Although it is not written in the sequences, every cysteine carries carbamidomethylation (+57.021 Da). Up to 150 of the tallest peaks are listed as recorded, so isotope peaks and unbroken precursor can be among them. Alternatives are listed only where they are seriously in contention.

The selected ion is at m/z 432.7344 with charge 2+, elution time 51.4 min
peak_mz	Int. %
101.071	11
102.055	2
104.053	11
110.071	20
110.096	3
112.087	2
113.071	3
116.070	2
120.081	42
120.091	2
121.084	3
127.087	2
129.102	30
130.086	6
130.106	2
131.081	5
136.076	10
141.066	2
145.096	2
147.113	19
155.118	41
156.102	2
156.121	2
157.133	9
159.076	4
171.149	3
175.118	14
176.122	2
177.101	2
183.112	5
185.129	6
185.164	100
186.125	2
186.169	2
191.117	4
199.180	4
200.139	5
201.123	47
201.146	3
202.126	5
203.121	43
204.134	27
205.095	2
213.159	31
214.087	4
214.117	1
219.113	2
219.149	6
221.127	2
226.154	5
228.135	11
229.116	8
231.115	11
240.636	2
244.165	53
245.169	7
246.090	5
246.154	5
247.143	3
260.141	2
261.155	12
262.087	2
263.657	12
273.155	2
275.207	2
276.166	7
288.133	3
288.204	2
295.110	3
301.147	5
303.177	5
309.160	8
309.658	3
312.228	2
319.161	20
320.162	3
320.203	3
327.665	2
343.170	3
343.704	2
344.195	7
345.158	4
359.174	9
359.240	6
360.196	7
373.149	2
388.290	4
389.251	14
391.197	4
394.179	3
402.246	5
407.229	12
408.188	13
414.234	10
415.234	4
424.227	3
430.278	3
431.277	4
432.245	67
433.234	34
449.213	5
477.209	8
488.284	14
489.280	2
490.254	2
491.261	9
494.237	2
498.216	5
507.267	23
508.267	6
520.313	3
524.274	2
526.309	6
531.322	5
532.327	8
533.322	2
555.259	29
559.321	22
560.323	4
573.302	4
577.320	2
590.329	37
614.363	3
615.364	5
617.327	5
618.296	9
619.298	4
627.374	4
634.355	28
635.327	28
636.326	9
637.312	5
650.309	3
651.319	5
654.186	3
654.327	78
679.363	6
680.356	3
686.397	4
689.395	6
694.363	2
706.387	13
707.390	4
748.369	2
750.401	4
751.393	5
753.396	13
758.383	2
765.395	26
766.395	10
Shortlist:
1. VMNLYPK	high
Formula: C40H65N9O10S
Calculated monoisotopic mass: 863.4575 Da
Cleavages seen: 6 of 6
Marked peaks:
- Imm-M, 104.053
- y1-H2O, 129.102
- y1-NH3, 130.086
- y1-H2O M+1, 130.106
- Imm-Y, 136.076
- y1, 147.113
- a2, 203.121
- y2-H2O, 226.154
- b2, 231.115
- y2, 244.165
- y2 M+1, 245.169
- b3, 345.158
- y3, 407.229
- precursor-NH3²⁺, 424.227
- y4, 520.313
- y5-NH3, 617.327
- y5, 634.355
- y6-NH3, 748.369
- y6, 765.395
- y6 M+1, 766.395

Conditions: Proteolysis was carried out with trypsin. Fragment spectra were generated by HCD and measured on Orbitrap Exploris 480.